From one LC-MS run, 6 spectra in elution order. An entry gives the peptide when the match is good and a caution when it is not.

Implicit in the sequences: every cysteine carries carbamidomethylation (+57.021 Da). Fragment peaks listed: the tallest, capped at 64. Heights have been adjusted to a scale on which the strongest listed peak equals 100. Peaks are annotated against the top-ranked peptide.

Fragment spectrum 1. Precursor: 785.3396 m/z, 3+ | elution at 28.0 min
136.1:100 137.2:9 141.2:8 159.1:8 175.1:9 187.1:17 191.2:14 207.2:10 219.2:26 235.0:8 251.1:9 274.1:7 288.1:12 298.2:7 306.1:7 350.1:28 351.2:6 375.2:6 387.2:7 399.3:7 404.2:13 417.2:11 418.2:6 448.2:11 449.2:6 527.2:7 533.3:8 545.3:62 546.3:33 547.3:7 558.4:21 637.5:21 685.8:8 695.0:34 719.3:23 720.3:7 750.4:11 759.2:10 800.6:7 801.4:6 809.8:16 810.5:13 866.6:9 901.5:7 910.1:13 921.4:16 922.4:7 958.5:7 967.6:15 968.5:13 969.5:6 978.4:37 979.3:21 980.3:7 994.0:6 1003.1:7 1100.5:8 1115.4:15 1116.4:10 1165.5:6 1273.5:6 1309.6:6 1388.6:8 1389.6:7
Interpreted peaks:
* 175.1 = y1
* 404.2 = y4
* 533.3 = y5
* 719.3 = y7
* 921.4 = y9
* 978.4 = y10
* 1115.4 = y11
* 558.4 = y11++
* 1273.5 = y13
* 637.5 = y13++
* 1388.6 = y14
* 695.0 = y14++
* 759.2 = y15++
* 866.6 = y17++
* 910.1 = y18++
* 967.6 = y19++
* 1003.1 = y20++
* 187.1 = b2
* 350.1 = b3
* 387.2 = y4-NH3
* 685.8 = y14-H2O++
* 750.4 = y15-H2O++
* 958.5 = y19-H2O++
* 994.0 = y20-H2O++
* 159.1 = y3++ or a2
* 136.1 = Y immonium
* 351.2 = b3 13C
* 720.3 = y7 13C
* 922.4 = y9 13C
* 979.3 = y10 13C
* 1116.4 = y11 13C
* 1389.6 = y14 13C
Best hit: ADYADSLTEN(deam)GTHGSDSVESAAR [probable]
Modified residues: deamidation on N10
Formula: C94H144N28O43
Calculated monoisotopic mass: 2352.9942 Da
Share of listed intensity explained: 58%
Source protein: Nucleoside diphosphate kinase (ndk, P0A764)
Location: 105-127
Stretches of unproven order: A1-D2, L7-T8, G11-T12, S15-D16, S17-V18, S20-A22

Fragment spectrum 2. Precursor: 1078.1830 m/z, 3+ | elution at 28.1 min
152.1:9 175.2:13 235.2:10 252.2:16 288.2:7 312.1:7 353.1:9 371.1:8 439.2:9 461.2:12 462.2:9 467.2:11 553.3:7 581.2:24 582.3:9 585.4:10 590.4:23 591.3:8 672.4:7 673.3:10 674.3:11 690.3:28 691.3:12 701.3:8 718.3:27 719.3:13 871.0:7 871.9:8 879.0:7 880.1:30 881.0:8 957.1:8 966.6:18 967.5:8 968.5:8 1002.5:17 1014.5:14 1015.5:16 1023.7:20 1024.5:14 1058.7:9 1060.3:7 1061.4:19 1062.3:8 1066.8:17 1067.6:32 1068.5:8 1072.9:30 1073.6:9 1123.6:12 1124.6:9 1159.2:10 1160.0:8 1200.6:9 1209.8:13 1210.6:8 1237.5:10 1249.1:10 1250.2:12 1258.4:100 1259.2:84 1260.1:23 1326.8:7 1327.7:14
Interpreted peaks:
* 175.2 = y1
* 461.2 = y5
* 590.4 = y6
* 353.1 = y7++
* 880.1 = y19++
* 1023.7 = y21++
* 1123.6 = y23++
* 1159.2 = y24++
* 1209.8 = y25++
* 1258.4 = y26++
* 1326.8 = y27++
* 1002.5 = y30+++
* 467.2 = b4
* 581.2 = b5
* 718.3 = b6
* 871.0 = y19-H2O++
* 312.1 = b3-H2O
* 701.3 = b6-NH3
* 439.2 = a4
* 553.3 = a5
* 690.3 = a6
* 1200.6 = y12-NH3 or y25-H2O++
* 582.3 = b5 13C
* 591.3 = y6 13C
* 719.3 = b6 13C
Best hit: VETHNHPTAISPW(kyn)PGAATGSGGEIRDEGATGR [unlikely]

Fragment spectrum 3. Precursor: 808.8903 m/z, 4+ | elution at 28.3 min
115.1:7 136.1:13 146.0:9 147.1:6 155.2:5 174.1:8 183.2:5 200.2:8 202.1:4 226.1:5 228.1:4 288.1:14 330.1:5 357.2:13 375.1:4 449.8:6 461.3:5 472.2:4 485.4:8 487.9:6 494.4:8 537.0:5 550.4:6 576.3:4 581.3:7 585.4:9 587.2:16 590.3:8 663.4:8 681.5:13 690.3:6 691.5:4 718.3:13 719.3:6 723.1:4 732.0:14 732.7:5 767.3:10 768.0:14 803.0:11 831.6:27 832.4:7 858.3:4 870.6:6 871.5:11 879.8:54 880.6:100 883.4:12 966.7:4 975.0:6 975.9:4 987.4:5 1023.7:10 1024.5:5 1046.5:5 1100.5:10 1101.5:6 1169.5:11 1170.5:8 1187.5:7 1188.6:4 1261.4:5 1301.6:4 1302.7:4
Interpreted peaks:
* 461.3 = y5
* 590.3 = y6
* 487.9 = y9++
* 681.5 = y14++
* 732.0 = y15++
* 767.3 = y16++
* 803.0 = y17++
* 831.6 = y18++
* 879.8 = y19++
* 587.2 = y19+++
* 975.0 = y20++
* 1023.7 = y21++
* 330.1 = b3
* 581.3 = b5
* 718.3 = b6
* 987.4 = b9
* 494.4 = b9++
* 1100.5 = b10
* 1187.5 = b11
* 1169.5 = b11-H2O
* 719.3 = b6 13C
* 1101.5 = b10 13C
* 1188.6 = b11 13C
Best hit: VETHNHPTAISPW(kyn)PGAATGSGGEIRDEGATGR [probable]
Modified residues: oxidation to kynurenine on W13
Formula: C135H210N44O49
Calculated monoisotopic mass: 3231.5293 Da
Share of listed intensity explained: 42%
Source protein: Phosphoribosylformylglycinamidine synthase (purL, Q8XA46)
Location: 293-324
Stretches of unproven order: V1-T3, H4-N5, P7-A9, G19-E23, I24-D26, G28-R32

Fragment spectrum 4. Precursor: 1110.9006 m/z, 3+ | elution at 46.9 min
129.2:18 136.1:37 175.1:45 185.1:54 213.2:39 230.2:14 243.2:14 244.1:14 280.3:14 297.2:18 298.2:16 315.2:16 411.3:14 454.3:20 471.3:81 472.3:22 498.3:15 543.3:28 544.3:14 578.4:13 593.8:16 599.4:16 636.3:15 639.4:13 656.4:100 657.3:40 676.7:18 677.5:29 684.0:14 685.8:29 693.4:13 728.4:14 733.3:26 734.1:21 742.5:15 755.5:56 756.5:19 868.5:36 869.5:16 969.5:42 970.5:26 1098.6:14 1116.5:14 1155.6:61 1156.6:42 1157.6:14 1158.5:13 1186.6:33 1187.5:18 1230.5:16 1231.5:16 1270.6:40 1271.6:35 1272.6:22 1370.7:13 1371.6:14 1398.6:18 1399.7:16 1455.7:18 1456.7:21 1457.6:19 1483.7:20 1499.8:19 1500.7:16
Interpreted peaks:
* 175.1 = y1
* 471.3 = y4
* 599.4 = y5
* 755.5 = y7
* 868.5 = y8
* 969.5 = y9
* 1098.6 = y10
* 1155.6 = y11
* 578.4 = y11++
* 1270.6 = y12
* 1398.6 = y13
* 1499.8 = y14
* 213.2 = b2
* 543.3 = b10++
* 1186.6 = b11
* 593.8 = b11++
* 1370.7 = b13
* 685.8 = b13++
* 1483.7 = b14
* 742.5 = b14++
* 1116.5 = b21++
* 454.3 = y4-NH3
* 185.1 = a2
* 1455.7 = a14
* 639.4 = y6-NH3 or b6-NH3
* 656.4 = y6 or b6
* 136.1 = Y immonium
* 472.3 = y4 13C
* 756.5 = y7 13C
* 869.5 = y8 13C
* 970.5 = y9 13C
* 1156.6 = y11 13C
* 1187.5 = b11 13C
* 1271.6 = y12 13C
* 1371.6 = b13 13C
* 1399.7 = y13 13C
* 1500.7 = y14 13C
Best hit: VLENAEGDRTTPSIIAYTQDGETLVGQPAKR with an M+1 precursor [likely]; VLENAEGDRTTPSIIAYTQ(deam)DGETLVGQPAKR [unlikely]
Source protein: Chaperone protein DnaK (dnaK, P0A6Z0)
Location: 26-56

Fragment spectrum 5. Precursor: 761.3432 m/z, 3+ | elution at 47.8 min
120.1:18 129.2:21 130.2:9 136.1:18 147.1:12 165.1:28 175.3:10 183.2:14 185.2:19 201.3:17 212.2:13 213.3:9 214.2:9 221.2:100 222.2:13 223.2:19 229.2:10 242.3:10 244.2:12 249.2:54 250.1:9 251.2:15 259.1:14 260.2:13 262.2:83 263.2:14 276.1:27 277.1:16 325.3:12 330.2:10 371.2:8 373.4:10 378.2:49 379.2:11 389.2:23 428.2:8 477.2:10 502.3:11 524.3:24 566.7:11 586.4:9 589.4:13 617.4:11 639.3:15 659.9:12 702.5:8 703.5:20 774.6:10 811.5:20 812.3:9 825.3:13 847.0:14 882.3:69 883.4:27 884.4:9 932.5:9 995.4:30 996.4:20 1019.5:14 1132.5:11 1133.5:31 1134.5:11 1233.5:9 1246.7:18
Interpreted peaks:
* 175.3 = y1
* 262.2 = y2
* 524.3 = y4
* 639.3 = y5
* 825.3 = y7
* 882.3 = y8
* 995.4 = y9
* 1132.5 = y10
* 1233.5 = y11
* 617.4 = y11++
* 703.5 = y13++
* 811.5 = y15++
* 847.0 = y16++
* 249.2 = b2
* 378.2 = b3
* 477.2 = b4
* 244.2 = y2-H2O
* 221.2 = a2
* 120.1 = F immonium
* 379.2 = b3 13C
* 883.4 = y8 13C
* 996.4 = y9 13C
Best hit: TFEVLATN(deam)GDTHLGGEDFDSR [probable]
Modified residues: deamidation on N8
Formula: C97H144N26O38
Calculated monoisotopic mass: 2281.0135 Da
Share of listed intensity explained: 52%
Source protein: Chaperone protein DnaK (dnaK, P0A6Z0)
Location: 215-235
Stretches of unproven order: T1-F2, T7-N8, G9-D10, G15-E16, F18-D19

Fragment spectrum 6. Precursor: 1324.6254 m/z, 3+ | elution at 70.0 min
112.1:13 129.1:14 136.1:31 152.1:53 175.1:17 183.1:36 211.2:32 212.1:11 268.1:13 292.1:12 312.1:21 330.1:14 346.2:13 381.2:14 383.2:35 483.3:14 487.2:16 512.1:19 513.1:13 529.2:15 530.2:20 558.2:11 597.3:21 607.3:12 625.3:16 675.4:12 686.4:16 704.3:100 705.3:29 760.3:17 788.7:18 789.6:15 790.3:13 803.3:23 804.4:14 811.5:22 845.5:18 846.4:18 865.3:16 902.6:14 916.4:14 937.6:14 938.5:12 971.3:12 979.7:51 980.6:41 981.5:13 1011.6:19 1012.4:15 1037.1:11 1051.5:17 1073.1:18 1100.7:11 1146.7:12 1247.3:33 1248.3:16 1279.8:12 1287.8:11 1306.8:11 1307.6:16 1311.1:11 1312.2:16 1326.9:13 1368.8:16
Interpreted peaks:
* 175.1 = y1
* 1306.8 = y13
* 845.5 = y17++
* 675.4 = y20+++
* 211.2 = b2
* 381.2 = b4
* 625.3 = b6
* 916.4 = b8
* 607.3 = b6-H2O
* 183.1 = a2
* 136.1 = Y immonium
Best hit: LPLGDEYQEQLESNFADM(ox)AN(deam)IGGRPGGAITAGCFLSR [unlikely]; LPLGDEYQEQLESNFADM(ox)ANIGGRPGGAITAGCFLSR with an M+1 precursor [unlikely]; LPLGDEYQEQ(deam)LESNFADM(ox)ANIGGRPGGAITAGCFLSR [unlikely]; LPLGDEYQEQLESN(deam)FADM(ox)ANIGGRPGGAITAGCFLSR [unlikely]

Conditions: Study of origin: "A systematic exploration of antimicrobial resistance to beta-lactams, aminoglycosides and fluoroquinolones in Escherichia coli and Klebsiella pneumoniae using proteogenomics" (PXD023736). Origin (species): Escherichia coli. Experimental condition: material: cell pellet; medium: Mueller-Hinton II broth; time: overnight culture. Protease used: trypsin. Spectra were recorded on Orbitrap Fusion Lumos using HCD fragmentation. Fragments were measured at unit resolution, so match them within 0.5 m/z.